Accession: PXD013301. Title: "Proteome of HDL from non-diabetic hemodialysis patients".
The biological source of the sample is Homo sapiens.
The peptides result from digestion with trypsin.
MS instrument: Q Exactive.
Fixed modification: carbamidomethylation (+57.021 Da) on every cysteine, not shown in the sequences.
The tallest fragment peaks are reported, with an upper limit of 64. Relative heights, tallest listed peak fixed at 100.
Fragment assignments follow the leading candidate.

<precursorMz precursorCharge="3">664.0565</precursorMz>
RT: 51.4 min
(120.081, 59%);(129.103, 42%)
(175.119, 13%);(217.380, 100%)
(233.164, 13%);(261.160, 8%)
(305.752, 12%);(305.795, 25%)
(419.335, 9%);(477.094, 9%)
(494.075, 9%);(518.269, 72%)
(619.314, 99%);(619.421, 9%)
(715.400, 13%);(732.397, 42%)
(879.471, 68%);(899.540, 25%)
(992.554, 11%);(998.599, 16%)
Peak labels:
175.12 y1
518.27 y5
619.31 y6
732.40 y7
879.47 y8
992.55 y9
899.54 b9
233.16 LF-CO internal
261.16 LF internal
120.08 imm. F
Interpretation: MKAAVLTLAVLFLTGSQAR, probability 90%
Matched intensity: 63%; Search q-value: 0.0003; Protein: Apolipoprotein A-I (APOA1, P02647); Residues: 1-19; Taxon: Homo sapiens; Order taken from the database: M1-A9, G15-A18